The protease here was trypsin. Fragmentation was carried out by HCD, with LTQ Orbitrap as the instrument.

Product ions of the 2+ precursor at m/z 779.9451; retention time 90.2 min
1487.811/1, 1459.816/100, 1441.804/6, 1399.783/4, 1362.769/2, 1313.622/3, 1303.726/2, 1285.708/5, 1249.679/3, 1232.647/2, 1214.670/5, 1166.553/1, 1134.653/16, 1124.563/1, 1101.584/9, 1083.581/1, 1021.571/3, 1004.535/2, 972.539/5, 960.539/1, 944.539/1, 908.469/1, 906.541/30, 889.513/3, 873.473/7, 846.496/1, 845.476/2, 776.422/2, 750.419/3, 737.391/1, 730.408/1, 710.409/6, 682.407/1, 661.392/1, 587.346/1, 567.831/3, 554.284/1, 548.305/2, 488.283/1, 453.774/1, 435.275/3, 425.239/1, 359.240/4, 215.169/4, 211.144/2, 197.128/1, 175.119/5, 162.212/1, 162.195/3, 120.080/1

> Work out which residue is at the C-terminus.
That is arginine (R).

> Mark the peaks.
175.12 = y1 +R | 359.24 = y3 +IA | 488.28 = y4 +E | 587.35 = y5 +V | 750.42 = y6 +Y | 906.54 = y7 +K(+28.03) | 453.77 = y7++ | 1021.57 = y8 +D | 1134.65 = y9 +L | 567.83 = y9++ | 1249.68 = y10 +D | 1362.77 = y11 +L | 1459.82 = y12 +P | 730.41 = y12++ | 197.13 = b2 +(+28.03)-AP | 425.24 = b4 +LD | 972.54 = b8 | 889.51 = y7-NH3 | 1004.54 = y8-NH3 | 1232.65 = y10-NH3 | 1441.80 = y12-H2O | 944.54 = a8 | 211.14 = internal PL | 548.31 = internal LDK(+28.03)Y | 554.28 = internal PLDLD | 710.41 = internal PLDLDK(+28.03)

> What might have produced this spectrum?
(+28.03)-APLDLDK(+28.03)YVEIAR
Confidence: 90%